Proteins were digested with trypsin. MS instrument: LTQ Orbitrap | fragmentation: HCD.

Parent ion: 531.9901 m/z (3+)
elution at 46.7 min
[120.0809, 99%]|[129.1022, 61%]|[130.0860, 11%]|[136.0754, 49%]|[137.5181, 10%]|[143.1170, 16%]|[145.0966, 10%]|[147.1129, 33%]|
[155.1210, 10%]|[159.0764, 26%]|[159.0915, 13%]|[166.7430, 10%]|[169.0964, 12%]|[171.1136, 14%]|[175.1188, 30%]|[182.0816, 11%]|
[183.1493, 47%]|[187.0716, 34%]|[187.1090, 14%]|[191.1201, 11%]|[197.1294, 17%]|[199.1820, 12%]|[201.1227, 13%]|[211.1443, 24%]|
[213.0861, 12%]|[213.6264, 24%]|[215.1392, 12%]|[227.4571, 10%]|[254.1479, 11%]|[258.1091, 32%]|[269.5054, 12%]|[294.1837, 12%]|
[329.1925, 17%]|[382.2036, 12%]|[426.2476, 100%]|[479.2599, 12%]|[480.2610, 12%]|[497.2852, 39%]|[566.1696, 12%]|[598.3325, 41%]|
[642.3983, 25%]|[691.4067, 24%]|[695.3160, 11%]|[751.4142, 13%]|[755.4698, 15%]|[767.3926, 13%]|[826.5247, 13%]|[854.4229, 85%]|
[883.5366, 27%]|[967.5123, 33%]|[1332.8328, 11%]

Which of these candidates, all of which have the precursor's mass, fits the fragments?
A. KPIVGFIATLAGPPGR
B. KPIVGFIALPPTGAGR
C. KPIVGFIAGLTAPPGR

C (KPIVGFIAGLTAPPGR).

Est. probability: 99%
Explained peaks: imm(F) (120.0809), y1 (175.1188), b4-NH3(2+) (211.1443), y4(2+) (213.6264), y3 (329.1925), y4 (426.2476), y5-NH3 (480.2610), y5 (497.2852), y6 (598.3325), b6 (642.3983), y8-NH3 (751.4142), b7 (755.4698), b8 (826.5247), b9 (883.5366)